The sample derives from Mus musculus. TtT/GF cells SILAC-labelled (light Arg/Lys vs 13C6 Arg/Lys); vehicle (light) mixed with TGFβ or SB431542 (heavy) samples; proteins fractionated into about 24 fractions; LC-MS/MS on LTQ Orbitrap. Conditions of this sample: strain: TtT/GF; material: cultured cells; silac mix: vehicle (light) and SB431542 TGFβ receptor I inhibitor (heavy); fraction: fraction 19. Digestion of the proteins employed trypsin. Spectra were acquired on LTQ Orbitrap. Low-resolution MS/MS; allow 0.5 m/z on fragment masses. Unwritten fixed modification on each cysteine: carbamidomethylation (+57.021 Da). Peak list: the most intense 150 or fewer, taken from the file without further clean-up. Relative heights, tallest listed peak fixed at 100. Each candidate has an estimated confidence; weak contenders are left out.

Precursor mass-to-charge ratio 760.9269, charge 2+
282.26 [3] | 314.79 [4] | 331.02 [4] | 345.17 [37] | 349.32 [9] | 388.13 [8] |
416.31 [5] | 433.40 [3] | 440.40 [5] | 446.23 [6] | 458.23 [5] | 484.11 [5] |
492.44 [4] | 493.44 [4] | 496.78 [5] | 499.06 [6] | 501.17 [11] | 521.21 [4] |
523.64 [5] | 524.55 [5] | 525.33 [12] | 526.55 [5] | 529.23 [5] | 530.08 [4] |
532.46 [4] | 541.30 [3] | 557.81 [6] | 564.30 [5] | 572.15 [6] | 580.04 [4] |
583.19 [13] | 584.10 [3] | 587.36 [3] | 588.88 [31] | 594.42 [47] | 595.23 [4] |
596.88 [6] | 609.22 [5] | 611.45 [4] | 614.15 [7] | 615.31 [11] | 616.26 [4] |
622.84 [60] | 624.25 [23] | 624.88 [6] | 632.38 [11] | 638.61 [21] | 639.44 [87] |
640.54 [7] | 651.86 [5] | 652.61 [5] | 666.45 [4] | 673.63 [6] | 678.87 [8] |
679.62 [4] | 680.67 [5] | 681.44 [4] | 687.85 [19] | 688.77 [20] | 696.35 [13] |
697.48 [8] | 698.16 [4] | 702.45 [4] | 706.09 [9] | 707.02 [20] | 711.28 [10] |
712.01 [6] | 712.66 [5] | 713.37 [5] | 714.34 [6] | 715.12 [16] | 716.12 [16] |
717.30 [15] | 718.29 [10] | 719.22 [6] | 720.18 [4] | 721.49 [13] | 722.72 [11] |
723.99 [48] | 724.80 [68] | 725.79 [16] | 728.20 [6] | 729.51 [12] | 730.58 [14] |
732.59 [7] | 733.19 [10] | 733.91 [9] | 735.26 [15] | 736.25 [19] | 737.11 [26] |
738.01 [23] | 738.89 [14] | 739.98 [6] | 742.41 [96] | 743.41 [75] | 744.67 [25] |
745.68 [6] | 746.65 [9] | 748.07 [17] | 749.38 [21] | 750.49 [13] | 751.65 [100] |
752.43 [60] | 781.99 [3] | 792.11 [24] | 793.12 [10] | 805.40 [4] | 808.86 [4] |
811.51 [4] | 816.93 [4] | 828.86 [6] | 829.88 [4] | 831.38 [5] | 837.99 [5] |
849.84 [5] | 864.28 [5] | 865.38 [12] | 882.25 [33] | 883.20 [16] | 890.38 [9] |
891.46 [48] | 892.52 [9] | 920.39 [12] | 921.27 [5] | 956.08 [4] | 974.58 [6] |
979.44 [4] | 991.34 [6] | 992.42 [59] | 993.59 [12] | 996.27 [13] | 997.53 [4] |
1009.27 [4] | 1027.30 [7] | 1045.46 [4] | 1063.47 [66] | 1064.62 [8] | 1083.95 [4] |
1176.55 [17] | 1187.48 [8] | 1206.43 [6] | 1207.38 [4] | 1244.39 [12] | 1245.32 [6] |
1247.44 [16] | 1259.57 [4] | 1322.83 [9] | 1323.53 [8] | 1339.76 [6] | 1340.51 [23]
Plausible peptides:
- CLALATHDNPLK[+6.0201]R[+6.0201] (0.99)
Modified residues: a heavy SILAC label on K12 and a heavy SILAC label on R13
Chemical formula: C52[13C]12H109N21O19S
Monoisotopic mass: 1519.8332 Da
Share of listed intensity explained: 34%
Backbone bonds with an ion: 9 of 12
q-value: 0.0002
Protein match: Sarcoplasmic/endoplasmic reticulum calcium ATPase 2 (Atp2a2, O55143)
Protein's organism: Mus musculus
Measured neutral mass: 1519.839 Da
Order taken from the database: C1-L2, H7-D8, P10-L11
Annotated peaks:
| m/z | ion |
|---|---|
| 525.33 | y4 |
| 639.44 | y5 |
| 891.46 | y7 |
| 992.42 | y8 |
| 1063.47 | y9 |
| 1176.55 | y10 |
| 588.88 | y10^2 |
| 1247.44 | y11 |
| 624.25 | y11^2 |
| 345.17 | b3 |
| 458.23 | b4 |
| 529.23 | b5 |
| 882.25 | b8 |
| 996.27 | b9 |
| 1206.43 | b11 |
| 1340.51 | b12 |
| 1045.46 | y9-H2O |
| 749.38 | b7-H2O |
| 864.28 | b8-H2O |
| 1323.53 | b12-NH3 |
| 501.17 | a5 |
| 751.65 | p-H2O^2 |
| 640.54 | y5+i |
| 750.49 | b7-H2O+i |
| 883.20 | b8+i |
| 892.52 | y7+i |
| 993.59 | y8+i |
| 1064.62 | y9+i |
| 1207.38 | b11+i |